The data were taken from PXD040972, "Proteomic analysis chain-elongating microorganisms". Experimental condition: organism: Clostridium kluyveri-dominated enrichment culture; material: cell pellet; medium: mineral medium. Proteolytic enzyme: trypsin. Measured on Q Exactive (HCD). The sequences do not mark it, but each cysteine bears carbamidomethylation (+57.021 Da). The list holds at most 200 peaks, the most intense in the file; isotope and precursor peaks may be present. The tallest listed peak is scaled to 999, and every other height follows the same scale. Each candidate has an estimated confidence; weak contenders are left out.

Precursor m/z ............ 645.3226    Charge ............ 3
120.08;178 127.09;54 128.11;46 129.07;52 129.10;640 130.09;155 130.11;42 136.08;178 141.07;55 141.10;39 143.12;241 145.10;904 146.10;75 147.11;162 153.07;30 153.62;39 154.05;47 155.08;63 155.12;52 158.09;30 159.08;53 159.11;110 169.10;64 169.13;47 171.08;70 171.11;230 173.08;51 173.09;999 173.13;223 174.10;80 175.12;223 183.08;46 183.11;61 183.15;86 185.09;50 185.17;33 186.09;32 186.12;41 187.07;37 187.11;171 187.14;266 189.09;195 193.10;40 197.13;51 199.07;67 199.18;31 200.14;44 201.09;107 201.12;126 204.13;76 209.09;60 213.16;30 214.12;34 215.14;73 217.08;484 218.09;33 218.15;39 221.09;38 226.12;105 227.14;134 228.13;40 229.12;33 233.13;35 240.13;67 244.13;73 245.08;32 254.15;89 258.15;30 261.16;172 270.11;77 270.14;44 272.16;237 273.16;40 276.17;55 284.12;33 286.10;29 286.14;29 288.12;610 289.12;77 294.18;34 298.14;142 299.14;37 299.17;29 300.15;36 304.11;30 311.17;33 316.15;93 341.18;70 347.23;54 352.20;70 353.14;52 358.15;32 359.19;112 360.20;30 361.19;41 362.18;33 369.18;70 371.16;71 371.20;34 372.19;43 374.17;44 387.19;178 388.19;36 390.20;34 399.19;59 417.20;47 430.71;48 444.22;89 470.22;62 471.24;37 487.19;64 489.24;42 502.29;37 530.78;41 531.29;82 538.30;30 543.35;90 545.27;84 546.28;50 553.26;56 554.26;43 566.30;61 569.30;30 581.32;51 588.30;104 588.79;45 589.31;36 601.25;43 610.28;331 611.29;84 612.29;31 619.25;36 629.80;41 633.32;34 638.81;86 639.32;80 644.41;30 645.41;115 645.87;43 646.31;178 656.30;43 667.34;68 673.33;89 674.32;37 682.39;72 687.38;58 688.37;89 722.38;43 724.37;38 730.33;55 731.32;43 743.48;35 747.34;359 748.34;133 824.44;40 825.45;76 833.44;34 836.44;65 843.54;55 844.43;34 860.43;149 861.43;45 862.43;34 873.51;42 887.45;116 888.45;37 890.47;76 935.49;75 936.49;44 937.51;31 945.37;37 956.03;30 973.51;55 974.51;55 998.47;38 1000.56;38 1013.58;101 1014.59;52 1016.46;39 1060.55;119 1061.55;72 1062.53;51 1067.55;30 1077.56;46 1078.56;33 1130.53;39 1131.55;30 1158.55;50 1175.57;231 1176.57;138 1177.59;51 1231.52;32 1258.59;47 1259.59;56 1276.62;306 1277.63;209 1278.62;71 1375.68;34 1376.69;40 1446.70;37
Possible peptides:
* TAVSEAVTN[Deamidated]SIIHGYENK (98%)
Modifications: deamidation on N9
Chemical formula: C83H132N22O31
Mass error: +1.6 ppm
Bond coverage: 15 of 17
Neutral mass: 1932.946 Da
Peak assignments:
129.10,y(1)-H2O
130.09,y(1)-NH3
130.11,y(1)-H2O isotope
136.08,immonium Y
145.10,a(2)
146.10,a(2) isotope
147.11,y(1)
155.08,b(2)-H2O
173.09,b(2)
174.10,b(2) isotope
240.13,int AVS-H2O
244.13,y(2)-NH3
254.15,b(3)-H2O
258.15,int AVS
261.16,y(2)
270.11,int SEA-H2O
272.16,b(3)
273.16,b(3) isotope
286.10,int TN[Deamidated]S-H2O
288.12,int SEA
289.12,int SEA isotope
298.14,int VSE-H2O
299.14,int VSE-H2O isotope
300.15,int EAV
304.11,int TN[Deamidated]S
316.15,int VSE
341.18,b(4)-H2O
358.15,int HGY
359.19,b(4)
360.20,b(4) isotope
372.19,y(3)-H2O
374.17,y(6) 2+
387.19,int AVSE
388.19,int AVSE isotope
390.20,y(3)
430.71,y(7) 2+
470.22,b(5)-H2O
487.19,int HGYE
530.78,y(9) 2+
553.26,y(4)
610.28,y(5)
611.29,y(5) isotope
612.29,y(5) 2nd isotope
629.80,y(11)-H2O 2+
638.81,y(11) 2+
747.34,y(6)
748.34,y(6) isotope
860.43,y(7)
861.43,y(7) isotope
862.43,y(7) 2nd isotope
973.51,y(8)
974.51,y(8) isotope
1060.55,y(9)
1061.55,y(9) isotope
1158.55,y(10)-NH3
1175.57,y(10)
1176.57,y(10) isotope
1259.59,y(11)-NH3
1276.62,y(11)
1277.63,y(11) isotope
1278.62,y(11) 2nd isotope
1375.68,y(12)
1376.69,y(12) isotope